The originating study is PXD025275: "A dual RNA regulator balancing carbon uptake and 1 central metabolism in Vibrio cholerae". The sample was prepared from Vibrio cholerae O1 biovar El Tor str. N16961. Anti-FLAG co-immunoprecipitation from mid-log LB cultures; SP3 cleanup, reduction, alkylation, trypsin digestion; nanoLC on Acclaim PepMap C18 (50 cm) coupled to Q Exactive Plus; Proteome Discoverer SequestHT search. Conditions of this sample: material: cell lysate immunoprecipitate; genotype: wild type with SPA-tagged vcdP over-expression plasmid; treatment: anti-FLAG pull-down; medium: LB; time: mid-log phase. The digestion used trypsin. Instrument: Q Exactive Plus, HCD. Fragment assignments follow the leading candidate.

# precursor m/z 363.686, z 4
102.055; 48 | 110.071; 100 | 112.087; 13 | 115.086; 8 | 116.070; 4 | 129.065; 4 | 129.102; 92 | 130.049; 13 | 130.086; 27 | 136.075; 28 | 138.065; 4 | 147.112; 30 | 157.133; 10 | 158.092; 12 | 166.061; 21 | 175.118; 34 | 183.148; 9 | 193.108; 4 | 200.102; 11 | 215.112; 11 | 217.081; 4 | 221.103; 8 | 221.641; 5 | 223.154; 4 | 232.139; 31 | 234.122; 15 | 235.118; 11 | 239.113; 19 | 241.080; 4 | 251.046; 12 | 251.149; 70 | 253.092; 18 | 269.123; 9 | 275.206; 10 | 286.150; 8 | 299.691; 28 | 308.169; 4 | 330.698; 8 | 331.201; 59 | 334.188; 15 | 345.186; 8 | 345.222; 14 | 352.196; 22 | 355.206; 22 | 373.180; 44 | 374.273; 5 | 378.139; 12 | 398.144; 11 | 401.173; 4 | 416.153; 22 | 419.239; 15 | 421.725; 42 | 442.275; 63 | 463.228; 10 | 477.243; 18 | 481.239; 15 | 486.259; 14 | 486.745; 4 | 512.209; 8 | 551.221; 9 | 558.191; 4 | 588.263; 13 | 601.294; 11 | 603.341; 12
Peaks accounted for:
ion	m/z
Imm-H	110.071
b2	251.149
y4	442.275
Imm-E	102.055
y7^2	421.725
y1	175.118
y2	232.139
y5^2	299.691
y6-H2O^2	355.206
b3	352.196
int(HT)	239.113
y8-H2O^2	477.243
b3-H2O	334.188
b4	481.239
y3	345.222
Imm-R-NH3	112.087
y1-NH3	158.092
y2-NH3	215.112
y10^2	601.294
b4-H2O	463.228
int(ER)	286.150
int(HT-H2O)	221.103
y4^2	221.641
a2	223.154
int(DER)	401.173
Candidate sequences:
* IHTEEDERPIGR	99%
Mods: none
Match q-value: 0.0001
Observed mass: 1450.715 Da
Residues the ladder does not order: I1-H2, D6-E7